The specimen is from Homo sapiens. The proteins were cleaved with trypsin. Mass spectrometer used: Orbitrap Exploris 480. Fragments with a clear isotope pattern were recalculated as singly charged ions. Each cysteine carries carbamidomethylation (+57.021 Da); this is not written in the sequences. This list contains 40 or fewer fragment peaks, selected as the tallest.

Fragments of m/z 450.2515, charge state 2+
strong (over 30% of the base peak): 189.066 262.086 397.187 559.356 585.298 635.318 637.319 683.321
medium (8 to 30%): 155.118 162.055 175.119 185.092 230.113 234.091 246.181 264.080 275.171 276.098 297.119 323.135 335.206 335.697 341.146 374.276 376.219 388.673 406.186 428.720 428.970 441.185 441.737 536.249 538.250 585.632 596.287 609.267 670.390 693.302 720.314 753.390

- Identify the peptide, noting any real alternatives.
  (-17.03)-QTQGQKVK
Chance of being right: 0.99

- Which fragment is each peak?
  185.09  a2
246.18  y2
323.14  b3-H2O
335.70  y6-NH3(2+)
341.15  b3
374.28  y3
441.74  p-NH3(2+)
559.36  y5
670.39  y6-NH3
753.39  b7

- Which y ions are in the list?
  y2, y3 and y5.

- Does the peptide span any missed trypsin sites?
  Cleavage was missed after K6, for a total of 1.

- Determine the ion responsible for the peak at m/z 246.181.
  That peak, m/z 246.181, is y2: the last 2 residues (VK), charge 1+.

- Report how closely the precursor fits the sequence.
  A theoretical m/z of 450.2509 puts the error at +1.4 ppm.